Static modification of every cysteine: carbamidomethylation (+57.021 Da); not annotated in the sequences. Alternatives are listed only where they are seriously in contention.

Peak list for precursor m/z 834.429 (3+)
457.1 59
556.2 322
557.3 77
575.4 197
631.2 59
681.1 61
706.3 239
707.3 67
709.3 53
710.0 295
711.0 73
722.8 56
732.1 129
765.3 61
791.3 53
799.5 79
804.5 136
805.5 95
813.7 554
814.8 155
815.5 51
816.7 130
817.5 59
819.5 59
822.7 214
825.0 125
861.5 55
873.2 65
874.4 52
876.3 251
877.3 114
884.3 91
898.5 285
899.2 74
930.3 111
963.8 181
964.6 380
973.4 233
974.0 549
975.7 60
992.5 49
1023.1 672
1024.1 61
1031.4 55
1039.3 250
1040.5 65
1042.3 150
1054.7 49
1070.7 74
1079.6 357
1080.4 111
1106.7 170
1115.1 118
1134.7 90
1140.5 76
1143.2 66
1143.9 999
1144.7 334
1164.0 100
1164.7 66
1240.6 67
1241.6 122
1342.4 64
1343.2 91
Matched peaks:
ion	m/z
b5	457.1
b6	556.2
b6 iso1	557.3
y5	575.4
y6	706.3
y6 iso1	707.3
b15-H2O 2+	722.8
b16-H2O 2+	804.5
b16 2+	813.7
y7	819.5
b9	873.2
y8	876.3
y8 iso1	877.3
b18 2+	898.5
y17 2+	930.3
b19 2+	963.8
y18 2+	973.4
b20 2+	992.5
y19 2+	1023.1
b11	1031.4
y9	1039.3
y9 iso1	1040.5
b21 2+	1042.3
y20 2+	1079.6
b22 2+	1106.7
y21 2+	1115.1
y22-H2O 2+	1134.7
y10	1140.5
y22 2+	1143.9
b23 2+	1164.0
y11	1241.6
y12	1342.4
First choice: SKGALVSTETGKTTTYGIMGVEDR
Match probability: 99%
Explained intensity: 62%
Bonds covered: 20 of 23
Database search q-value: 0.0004
From protein: Large ribosomal subunit assembly factor BipA (bipA, A0A2T5IRC9)
Position in protein: 488-511
Observed mass: 2500.265 Da
Order taken from the database: S1-K2, T8-E9, T10-G11

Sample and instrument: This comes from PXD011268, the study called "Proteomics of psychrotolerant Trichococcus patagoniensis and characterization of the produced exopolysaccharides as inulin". Sampled organism(s): Trichococcus patagoniensis. Sample details: strain: DSM 18806T; material: cells; treatment: growth at 0 °C; extract: French press lysate, in-gel tryptic digest; fraction: gel slice b. Protease: trypsin. Run on LTQ Orbitrap, fragmented with CID. Expect fragment mass errors of up to 0.5 m/z.